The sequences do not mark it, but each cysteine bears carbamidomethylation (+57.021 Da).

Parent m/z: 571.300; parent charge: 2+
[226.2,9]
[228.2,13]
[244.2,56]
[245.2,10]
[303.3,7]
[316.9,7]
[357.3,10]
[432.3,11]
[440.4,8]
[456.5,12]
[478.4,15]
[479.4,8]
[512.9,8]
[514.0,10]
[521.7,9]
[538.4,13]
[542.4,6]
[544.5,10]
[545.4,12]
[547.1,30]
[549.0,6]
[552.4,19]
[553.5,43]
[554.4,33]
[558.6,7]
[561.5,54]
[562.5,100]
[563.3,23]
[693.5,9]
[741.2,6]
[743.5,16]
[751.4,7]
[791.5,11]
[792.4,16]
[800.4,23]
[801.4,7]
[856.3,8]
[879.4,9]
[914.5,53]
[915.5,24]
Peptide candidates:
- VQNGPTLEQR	secure, 99%
PTMs: none
Calculated mass: 1140.5887 Da
Explained intensity: 38%
Backbone bonds with an ion: 6 of 9
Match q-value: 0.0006
Measured neutral mass: 1140.585 Da
Fragment ions: b2 = 228.2, y2 = 303.3, y3 = 432.3, y9-H2O++ = 512.9, y4 = 545.4, parent-H2O++ = 562.5, b7-NH3 = 693.5, y6 = 743.5, y7 = 800.4, y7 isotope = 801.4, y8 = 914.5, y8 isotope = 915.5

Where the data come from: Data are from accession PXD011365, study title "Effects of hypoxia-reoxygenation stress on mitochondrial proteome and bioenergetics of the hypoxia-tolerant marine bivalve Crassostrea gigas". Organism of origin: Magallana gigas. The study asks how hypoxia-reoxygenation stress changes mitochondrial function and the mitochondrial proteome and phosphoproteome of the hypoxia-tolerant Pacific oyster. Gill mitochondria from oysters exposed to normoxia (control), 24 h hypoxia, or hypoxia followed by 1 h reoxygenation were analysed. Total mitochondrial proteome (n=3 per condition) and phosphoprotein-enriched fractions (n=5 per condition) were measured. The sample: material: gill mitochondria; extract: phosphoprotein-enriched mitochondrial proteins. The protease used was trypsin. Low-resolution MS/MS; allow 0.5 m/z on fragment masses.